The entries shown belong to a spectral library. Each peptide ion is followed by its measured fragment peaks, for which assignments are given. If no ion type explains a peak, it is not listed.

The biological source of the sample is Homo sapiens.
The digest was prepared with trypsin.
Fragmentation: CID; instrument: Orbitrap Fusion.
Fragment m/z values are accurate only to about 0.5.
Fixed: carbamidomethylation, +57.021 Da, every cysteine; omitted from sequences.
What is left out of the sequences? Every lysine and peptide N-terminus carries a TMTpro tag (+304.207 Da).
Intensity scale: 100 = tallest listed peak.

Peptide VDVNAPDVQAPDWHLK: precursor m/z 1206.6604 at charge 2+
887.7: 100 [y4]
1610.0: 99 [y11]
1099.7: 93 [y6]
1397.9: 78 [y9]
803.6: 73 [b5]
1015.6: 70 [b7]
1525.9: 65 [b12]
1313.8: 61 [b10]
1170.8: 54 [y7]
732.5: 46 [b4]
1242.7: 45 [b9]
519.4: 36 [b2]
1114.7: 32 [b8]
1894.1: 30 [y14]
1611.0: 25 [y11 isotope]
1681.0: 23 [y12]
564.4: 22 [y2]
1281.8: 21 [y8-17]
701.6: 21 [y3]
1962.1: 20 [b15]
1795.0: 20 [y13]
451.4: 18 [y1]
1398.9: 17 [y9 isotope]
1100.7: 17 [y6 isotope]
1849.0: 16 [b14]
1314.8: 15 [b10 isotope]
888.7: 14 [y4 isotope]
1526.8: 14 [b12 isotope]
618.5: 13 [b3]
804.6: 12 [b5 isotope]
1171.9: 12 [y7 isotope]
1298.8: 11 [y8]
1895.1: 11 [y14 isotope]
404.4: 11 [b1]
1243.8: 10 [b9 isotope]
947.6: 10 [y14^2+]
1016.7: 9 [b7 isotope]
1711.9: 9 [b13]
925.2: 9 [b14^2+]
775.5: 9 [a5]
1005.1: 8 [y15^2+]
1115.8: 8 [b8 isotope]
1280.8: 8 [y8-18]
1682.1: 7 [y12 isotope]
1508.9: 7 [b12-17]
1002.6: 6 [y5]
733.5: 6 [b4 isotope]
1796.1: 6 [y13 isotope]
1296.7: 6 [b10-17]
Confidence in the match: almost certain, 99%